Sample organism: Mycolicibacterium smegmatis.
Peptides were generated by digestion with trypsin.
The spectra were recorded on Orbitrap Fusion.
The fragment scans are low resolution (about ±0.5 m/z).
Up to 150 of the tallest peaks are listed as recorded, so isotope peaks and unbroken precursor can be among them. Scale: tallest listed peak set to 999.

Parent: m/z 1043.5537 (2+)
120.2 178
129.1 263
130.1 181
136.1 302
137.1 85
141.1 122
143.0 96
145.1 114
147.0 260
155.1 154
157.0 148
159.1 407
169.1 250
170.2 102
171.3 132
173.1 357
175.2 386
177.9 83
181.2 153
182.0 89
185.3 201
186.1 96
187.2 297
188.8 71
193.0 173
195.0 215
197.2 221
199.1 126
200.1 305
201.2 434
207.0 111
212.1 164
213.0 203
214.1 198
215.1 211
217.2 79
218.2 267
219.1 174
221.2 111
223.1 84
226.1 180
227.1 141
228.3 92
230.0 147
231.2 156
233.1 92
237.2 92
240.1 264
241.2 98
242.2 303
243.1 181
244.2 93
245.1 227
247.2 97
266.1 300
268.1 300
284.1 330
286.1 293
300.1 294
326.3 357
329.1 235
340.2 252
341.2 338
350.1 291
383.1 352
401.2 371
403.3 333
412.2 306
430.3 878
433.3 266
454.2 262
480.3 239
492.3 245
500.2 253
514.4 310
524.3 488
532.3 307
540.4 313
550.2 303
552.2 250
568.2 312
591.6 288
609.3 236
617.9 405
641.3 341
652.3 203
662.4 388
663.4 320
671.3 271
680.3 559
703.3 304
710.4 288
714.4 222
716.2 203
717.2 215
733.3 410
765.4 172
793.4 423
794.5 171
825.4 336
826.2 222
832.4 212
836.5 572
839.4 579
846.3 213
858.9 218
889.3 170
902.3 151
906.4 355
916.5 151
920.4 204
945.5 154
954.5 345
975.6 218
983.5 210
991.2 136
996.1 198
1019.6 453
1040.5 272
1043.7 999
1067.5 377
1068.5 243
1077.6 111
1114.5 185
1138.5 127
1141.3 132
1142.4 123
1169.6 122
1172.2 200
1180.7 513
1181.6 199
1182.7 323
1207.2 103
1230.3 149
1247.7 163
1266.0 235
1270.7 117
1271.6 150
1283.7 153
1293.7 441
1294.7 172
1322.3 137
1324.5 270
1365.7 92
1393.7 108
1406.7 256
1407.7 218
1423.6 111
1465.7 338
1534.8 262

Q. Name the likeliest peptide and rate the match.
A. ITAEHGALLILDEVMTGFR
Confidence: confident, 99%
Not ruled out: none

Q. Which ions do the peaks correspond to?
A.
175.2	y1+ +R
480.3	y4+ +TGF
710.4	y6+ +VM
839.4	y7+ +E
954.5	y8+ +D
1067.5	y9+ +L
1180.7	y10+ +I
1293.7	y11+ +L
1406.7	y12+ +L
1534.8	y14+ +GA
836.5	y15++ +H
215.1	b2+ +IT
286.1	b3+ +A
552.2	b5+ +EH
609.3	b6+ +G
680.3	b7+ +A
793.4	b8+ +L
906.4	b9+ +L
1019.6	b10+ +I
1247.7	b12+ +LD
197.2	b2-H2O+
268.1	b3-H2O+
662.4	b7-H2O+
187.2	a2+
524.3	a5+
652.3	a7+
765.4	a8+
794.5	b8+ iso1
1068.5	y9+ iso1
1181.6	y10+ iso1
1294.7	y11+ iso1
1407.7	y12+ iso1

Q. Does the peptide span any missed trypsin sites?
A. Count: 0.

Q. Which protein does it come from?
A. Glutamate-1-semialdehyde 2,1-aminomutase (hemL, A0QR33), residues 244 to 262.

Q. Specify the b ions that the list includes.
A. b2, b3, b5, b6, b7, b8, b9, b10 and b12.

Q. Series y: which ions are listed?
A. y1, y4, y6, y7, y8, y9, y10, y11, y12, y14 and y15.